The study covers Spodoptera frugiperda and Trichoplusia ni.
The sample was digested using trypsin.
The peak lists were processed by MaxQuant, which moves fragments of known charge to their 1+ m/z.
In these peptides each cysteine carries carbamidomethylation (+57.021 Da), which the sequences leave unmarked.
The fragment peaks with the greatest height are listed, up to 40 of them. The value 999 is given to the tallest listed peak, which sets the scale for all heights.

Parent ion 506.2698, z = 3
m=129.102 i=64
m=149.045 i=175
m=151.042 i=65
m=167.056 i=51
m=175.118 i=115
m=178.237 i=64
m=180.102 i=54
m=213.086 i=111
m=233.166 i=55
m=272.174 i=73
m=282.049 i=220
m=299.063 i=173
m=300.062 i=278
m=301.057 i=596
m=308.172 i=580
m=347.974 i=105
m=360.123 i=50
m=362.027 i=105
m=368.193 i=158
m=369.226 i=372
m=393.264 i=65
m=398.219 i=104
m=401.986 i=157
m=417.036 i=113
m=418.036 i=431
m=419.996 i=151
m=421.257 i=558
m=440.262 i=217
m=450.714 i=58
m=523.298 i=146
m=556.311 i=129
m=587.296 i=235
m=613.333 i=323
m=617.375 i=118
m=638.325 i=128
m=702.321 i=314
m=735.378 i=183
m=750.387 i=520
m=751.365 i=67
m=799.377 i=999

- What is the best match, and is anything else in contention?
  VAHIPVTPDM(+15.99)APPR, 99%

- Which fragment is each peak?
  175.118 y1, 272.174 y2, 369.226 y3, 440.262 y4, 587.296 y5, 702.321 y6, 799.377 y7, 450.714 y8++, 308.172 b3, 421.257 b4, 617.375 b6, 523.298 y5-CH4SO, 638.325 y6-CH4SO, 735.378 y7-CH4SO, 393.264 a4, 213.086 int. PD, 360.123 int. PDM(+15.99)